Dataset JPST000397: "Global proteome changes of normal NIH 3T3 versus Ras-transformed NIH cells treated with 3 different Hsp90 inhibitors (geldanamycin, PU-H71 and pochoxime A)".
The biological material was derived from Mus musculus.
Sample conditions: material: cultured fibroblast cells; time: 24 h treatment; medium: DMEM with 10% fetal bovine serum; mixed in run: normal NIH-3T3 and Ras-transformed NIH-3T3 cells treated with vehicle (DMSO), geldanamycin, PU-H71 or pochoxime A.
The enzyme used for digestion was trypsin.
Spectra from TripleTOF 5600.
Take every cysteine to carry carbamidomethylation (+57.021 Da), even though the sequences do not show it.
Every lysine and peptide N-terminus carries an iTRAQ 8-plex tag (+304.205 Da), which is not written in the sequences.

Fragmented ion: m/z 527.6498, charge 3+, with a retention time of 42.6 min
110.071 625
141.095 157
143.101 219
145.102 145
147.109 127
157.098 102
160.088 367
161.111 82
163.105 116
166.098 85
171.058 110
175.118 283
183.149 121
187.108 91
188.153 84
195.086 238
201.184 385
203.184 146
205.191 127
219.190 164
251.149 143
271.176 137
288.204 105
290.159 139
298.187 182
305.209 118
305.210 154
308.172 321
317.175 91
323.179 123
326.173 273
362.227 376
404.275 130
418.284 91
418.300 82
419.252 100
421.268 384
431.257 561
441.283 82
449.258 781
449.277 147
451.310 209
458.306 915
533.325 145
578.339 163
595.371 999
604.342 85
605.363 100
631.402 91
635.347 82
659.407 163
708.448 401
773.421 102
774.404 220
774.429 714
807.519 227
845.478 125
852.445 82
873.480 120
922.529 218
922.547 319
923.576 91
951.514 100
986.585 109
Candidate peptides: {"GSPIDVLHGLIR": "secure"}
Mods: only the fixed ones
Theoretical neutral mass: 1579.9353 Da
Mass error: -4.9 ppm
Matched intensity: 62%
Bond coverage: 9 of 11
Neutral mass: 1579.928 Da
Marked peaks:
mz,ion
110.071,H immonium
175.118,y1
195.086,internal HG
251.149,internal LH
271.176,y2-NH3
288.204,y2
298.187,y5^2
305.210,intact tag
308.172,internal LHG
326.173,internal PID
362.227,b1
421.268,a2
431.257,b2-H2O
441.283,y4-NH3
449.258,b2
458.306,y4
578.339,y5-NH3
595.371,y5
659.407,b4
708.448,y6
774.429,b5
807.519,y7
922.547,y8
986.585,b7